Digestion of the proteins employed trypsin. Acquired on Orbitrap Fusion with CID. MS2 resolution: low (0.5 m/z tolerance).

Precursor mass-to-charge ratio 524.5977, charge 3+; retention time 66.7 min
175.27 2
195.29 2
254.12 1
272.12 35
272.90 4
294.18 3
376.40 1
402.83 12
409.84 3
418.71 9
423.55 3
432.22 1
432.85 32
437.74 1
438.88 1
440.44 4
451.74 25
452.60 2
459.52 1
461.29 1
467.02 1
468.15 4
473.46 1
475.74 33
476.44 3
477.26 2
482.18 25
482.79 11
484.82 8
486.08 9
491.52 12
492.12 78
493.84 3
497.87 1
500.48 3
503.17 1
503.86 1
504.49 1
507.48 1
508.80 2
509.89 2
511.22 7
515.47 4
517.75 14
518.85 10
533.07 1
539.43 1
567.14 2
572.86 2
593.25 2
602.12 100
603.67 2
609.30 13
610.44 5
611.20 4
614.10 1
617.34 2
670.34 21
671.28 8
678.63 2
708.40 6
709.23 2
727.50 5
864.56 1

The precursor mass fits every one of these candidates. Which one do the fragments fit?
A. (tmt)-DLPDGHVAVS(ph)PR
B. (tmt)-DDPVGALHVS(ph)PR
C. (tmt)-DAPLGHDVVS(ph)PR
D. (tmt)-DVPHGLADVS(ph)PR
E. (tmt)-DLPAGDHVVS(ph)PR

A fits best.

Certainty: very strong, 99%
Labelled peaks: y1+ at 175.27, y2+ at 272.12, y8-H3PO4++ at 402.83, b6++ at 432.85, y8++ at 451.74, b7++ at 482.18, parent-H3PO4+++ at 492.12, y5-H3PO4+ at 511.22, b8++ at 517.75, b10-H3PO4++ at 602.12, y5+ at 609.30, b4+ at 670.34, b4+ 13C at 671.28, y6+ at 708.40, y6+ 13C at 709.23, b5+ at 727.50